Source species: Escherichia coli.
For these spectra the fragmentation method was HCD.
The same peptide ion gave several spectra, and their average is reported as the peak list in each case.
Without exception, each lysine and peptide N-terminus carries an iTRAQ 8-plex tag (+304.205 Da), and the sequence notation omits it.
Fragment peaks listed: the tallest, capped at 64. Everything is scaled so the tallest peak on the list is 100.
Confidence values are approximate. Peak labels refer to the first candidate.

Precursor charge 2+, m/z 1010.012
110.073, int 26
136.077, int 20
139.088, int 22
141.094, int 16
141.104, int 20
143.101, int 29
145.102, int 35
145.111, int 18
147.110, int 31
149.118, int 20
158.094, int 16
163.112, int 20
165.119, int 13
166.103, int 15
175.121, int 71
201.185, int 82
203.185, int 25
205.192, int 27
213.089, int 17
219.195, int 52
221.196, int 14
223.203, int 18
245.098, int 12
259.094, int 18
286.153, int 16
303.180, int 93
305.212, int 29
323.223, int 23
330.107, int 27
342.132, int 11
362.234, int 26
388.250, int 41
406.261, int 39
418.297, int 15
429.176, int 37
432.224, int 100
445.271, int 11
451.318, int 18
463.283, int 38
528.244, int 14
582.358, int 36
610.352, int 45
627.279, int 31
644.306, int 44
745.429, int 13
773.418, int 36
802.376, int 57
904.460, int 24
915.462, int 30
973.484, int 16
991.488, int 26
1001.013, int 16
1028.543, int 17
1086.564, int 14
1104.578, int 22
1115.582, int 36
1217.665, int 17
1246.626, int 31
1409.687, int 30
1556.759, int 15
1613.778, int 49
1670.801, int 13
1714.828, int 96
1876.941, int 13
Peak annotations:
- 175.12: y1
- 303.18: y2
- 432.22: y3
- 644.31: y5
- 802.38: y7
- 915.46: y8
- 1028.54: y9
- 1115.58: y10
- 1246.63: y11
- 1409.69: y12
- 1556.76: y13
- 1613.78: y14
- 406.26: b1
- 463.28: b2
- 610.35: b3
- 773.42: b4
- 904.46: b5
- 991.49: b6
- 1104.58: b7
- 1217.67: b8
- 158.09: y1-NH3
- 286.15: y2-NH3
- 627.28: y5-NH3
- 445.27: b2-H2O
- 973.48: b6-H2O
- 1086.56: b7-H2O
- 582.36: a3
- 745.43: a4
- 1001.01: precursor-H2O++
- 213.09: internal PD
- 342.13: internal PDE
- 136.08: immonium Y
- 305.21: cleaved tag
Proposed peptides:
#1 TGFYMSLIGTPDEQR: very strong, 99%
Modifications: only the fixed ones; Cleavages seen: 12 of 14; Source protein: S-ribosylhomocysteine lyase (luxS, P45578); Protein positions: 85-99; Order taken from the database: G9-T10, P11-D12